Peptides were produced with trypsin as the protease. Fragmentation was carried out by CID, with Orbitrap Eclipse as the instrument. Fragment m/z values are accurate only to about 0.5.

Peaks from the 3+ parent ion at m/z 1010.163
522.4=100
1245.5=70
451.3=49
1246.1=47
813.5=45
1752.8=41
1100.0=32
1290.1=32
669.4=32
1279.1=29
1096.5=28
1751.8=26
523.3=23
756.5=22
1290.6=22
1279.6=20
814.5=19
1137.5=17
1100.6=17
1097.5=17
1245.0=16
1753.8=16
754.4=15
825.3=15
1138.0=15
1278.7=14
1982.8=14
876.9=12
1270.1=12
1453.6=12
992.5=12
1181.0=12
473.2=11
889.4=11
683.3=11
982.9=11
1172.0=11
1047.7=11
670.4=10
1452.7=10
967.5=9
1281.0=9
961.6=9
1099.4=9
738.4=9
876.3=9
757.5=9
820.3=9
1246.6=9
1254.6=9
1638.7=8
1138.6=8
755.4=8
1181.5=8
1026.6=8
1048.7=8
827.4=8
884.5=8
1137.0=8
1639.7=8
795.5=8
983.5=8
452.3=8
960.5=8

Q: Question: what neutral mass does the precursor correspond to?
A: Take the m/z, subtract 1.00728, multiply what remains by 3, and you get 3027.467 Da.

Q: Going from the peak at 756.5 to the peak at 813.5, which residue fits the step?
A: The distance between the peaks is 57.0, which fits the residue mass of glycine (G), 57.0.

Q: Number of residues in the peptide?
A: The peptide is 29 residues long.

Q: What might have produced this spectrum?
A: DGGGGEPLAADGVGDLADAITESFGSFAK(+304.21)
Confidence: almost certain, 99%

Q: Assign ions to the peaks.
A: 451.3 (y1), 452.3 (y1 M+1), 473.2 (b6), 522.4 (y2), 523.3 (y2 M+1), 669.4 (y3), 670.4 (y3 M+1), 683.3 (b8), 738.4 (y4-H2O), 754.4 (b9), 755.4 (b9 M+1), 756.5 (y4), 757.5 (y4 M+1), 795.5 (y5-H2O), 813.5 (y5), 814.5 (y5 M+1), 820.3 (b19(2+)), 825.3 (b10), 876.3 (b20(2+)), 960.5 (y6), 967.5 (y16(2+)), 1047.7 (y7), 1048.7 (y7 M+1), 1096.5 (b13), 1097.5 (b13 M+1), 1100.0 (b24-H2O(2+)), 1137.5 (b25(2+)), 1138.0 (y20(2+)), 1181.0 (b26(2+)), 1245.5 (b27-H2O(2+)), 1279.1 (y23(2+)), 1452.7 (b17), 1638.7 (b19), 1639.7 (b19 M+1), 1751.8 (b20)

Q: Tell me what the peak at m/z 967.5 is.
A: Ion: y16(2+). m/z: 967.5. Corresponds to the last 16 residues (GDLADAITESFGSFAK), charge 2+.